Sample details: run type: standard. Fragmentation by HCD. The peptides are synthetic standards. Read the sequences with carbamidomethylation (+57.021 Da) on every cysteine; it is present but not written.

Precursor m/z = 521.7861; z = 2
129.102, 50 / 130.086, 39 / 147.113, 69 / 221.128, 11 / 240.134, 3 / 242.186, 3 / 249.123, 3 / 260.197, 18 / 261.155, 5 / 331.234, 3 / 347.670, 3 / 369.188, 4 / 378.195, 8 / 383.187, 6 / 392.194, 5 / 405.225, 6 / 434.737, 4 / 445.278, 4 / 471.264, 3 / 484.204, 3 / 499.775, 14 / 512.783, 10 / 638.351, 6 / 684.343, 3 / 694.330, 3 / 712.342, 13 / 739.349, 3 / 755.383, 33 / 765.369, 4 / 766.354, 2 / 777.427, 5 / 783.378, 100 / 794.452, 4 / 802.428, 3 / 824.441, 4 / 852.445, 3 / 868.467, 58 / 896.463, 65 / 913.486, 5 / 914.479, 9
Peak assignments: y1 +K at 147.113 | y2 +L at 260.197 | y3 +A at 331.234 | y6 +YGS at 638.351 | y7 +R at 794.452 | y8²⁺ +F at 471.264 | b2 +TF at 249.123 | b3 +R at 405.225 | b6 +YGS at 712.342 | b7 +A at 783.378 | b7²⁺ at 392.194 | b8 +L at 896.463 | y1-H2O at 129.102 | y1-NH3 at 130.086 | y2-H2O at 242.186 | y7-NH3 at 777.427 | b6-H2O at 694.330 | b6-H2O²⁺ at 347.670 | b7-H2O at 765.369 | b7-NH3 at 766.354 | b7-H2O²⁺ at 383.187 | a2 at 221.128 | a6 at 684.343 | a7 at 755.383 | a8 at 868.467 | p-H2O²⁺ at 512.783
Peptide call: TFRYGSALK
Probability correct: 0.99
Mods: none
Elemental formula: C48H75N13O13
Monoisotopic mass: 1041.5607 Da
Intensity explained: 88%
Precursor neutral mass: 1041.558 Da
Order not fixed by the main ion series: Y4-S6